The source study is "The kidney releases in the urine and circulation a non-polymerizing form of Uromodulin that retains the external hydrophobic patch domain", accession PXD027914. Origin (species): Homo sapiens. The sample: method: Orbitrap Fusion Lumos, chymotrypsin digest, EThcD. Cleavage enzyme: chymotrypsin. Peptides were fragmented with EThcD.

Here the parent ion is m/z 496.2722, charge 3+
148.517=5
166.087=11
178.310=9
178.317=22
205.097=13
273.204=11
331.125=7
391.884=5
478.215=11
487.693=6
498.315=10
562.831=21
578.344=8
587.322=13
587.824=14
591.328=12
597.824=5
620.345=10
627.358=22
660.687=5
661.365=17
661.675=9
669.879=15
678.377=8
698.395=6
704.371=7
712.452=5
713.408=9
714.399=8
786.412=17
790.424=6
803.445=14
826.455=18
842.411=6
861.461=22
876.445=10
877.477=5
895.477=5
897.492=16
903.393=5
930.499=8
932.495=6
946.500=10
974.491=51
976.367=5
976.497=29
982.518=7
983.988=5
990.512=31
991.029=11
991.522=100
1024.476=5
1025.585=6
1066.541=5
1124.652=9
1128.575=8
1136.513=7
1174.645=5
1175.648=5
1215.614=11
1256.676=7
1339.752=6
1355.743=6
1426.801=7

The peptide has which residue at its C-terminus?
Phenylalanine, written F.

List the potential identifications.
#1 RVQPEAQAKVDVF (almost certain)

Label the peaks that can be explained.
990.512 [z9], 627.358 [c5], 861.461 [z8], 562.831 [c10²⁺], 826.455 [c7], 661.365 [b12²⁺], 897.492 [c8], 669.879 [c12²⁺], 591.328 [z5], 166.087 [y1], 1215.614 [z11], 273.204 [c2], 620.345 [c11²⁺], 498.315 [c4], 1124.652 [c10], 678.377 [y6], 790.424 [z7], 1025.585 [c9], 698.395 [c6], 877.477 [y8]